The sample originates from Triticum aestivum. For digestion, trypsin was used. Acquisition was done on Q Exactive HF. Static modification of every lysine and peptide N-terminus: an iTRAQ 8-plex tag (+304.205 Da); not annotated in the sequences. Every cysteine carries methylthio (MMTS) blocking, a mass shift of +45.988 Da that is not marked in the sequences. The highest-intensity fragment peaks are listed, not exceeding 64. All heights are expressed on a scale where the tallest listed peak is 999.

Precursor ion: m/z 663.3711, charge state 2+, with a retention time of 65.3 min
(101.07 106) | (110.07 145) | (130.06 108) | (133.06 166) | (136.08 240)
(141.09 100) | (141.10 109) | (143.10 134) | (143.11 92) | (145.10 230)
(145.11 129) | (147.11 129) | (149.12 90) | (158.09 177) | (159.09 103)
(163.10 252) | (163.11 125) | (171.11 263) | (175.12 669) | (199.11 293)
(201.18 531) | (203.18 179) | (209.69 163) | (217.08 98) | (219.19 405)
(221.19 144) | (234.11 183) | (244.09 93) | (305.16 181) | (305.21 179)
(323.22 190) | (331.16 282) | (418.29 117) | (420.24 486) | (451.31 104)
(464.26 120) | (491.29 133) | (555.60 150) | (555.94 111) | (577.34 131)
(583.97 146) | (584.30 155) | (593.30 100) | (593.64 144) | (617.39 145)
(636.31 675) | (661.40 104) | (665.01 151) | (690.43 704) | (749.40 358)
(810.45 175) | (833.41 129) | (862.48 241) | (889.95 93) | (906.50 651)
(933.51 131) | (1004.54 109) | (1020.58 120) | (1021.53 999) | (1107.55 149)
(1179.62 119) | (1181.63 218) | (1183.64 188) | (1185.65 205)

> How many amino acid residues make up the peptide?
9 residues.

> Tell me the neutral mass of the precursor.
Result 1324.728 Da; calc: (m/z − 1.00728) × 2.

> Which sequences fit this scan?
DTDILAAFR - near certain

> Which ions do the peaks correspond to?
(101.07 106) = n/a | (110.07 145) = n/a | (130.06 108) = n/a | (133.06 166) = n/a | (136.08 240) = n/a
(141.09 100) = n/a | (141.10 109) = n/a | (143.10 134) = n/a | (143.11 92) = n/a | (145.10 230) = n/a
(145.11 129) = n/a | (147.11 129) = n/a | (149.12 90) = n/a | (158.09 177) = y1-NH3 | (159.09 103) = n/a
(163.10 252) = n/a | (163.11 125) = n/a | (171.11 263) = n/a | (175.12 669) = y1 | (199.11 293) = n/a
(201.18 531) = n/a | (203.18 179) = n/a | (209.69 163) = n/a | (217.08 98) = n/a | (219.19 405) = n/a
(221.19 144) = n/a | (234.11 183) = n/a | (244.09 93) = n/a | (305.16 181) = y2-NH3 | (305.21 179) = n/a
(323.22 190) = n/a | (331.16 282) = n/a | (418.29 117) = n/a | (420.24 486) = b1 | (451.31 104) = n/a
(464.26 120) = y4 | (491.29 133) = n/a | (555.60 150) = n/a | (555.94 111) = n/a | (577.34 131) = y5
(583.97 146) = n/a | (584.30 155) = n/a | (593.30 100) = n/a | (593.64 144) = n/a | (617.39 145) = n/a
(636.31 675) = b3 | (661.40 104) = n/a | (665.01 151) = n/a | (690.43 704) = y6 | (749.40 358) = b4
(810.45 175) = n/a | (833.41 129) = n/a | (862.48 241) = b5 | (889.95 93) = n/a | (906.50 651) = y8
(933.51 131) = b6 | (1004.54 109) = n/a | (1020.58 120) = n/a | (1021.53 999) = n/a | (1107.55 149) = n/a
(1179.62 119) = n/a | (1181.63 218) = n/a | (1183.64 188) = n/a | (1185.65 205) = n/a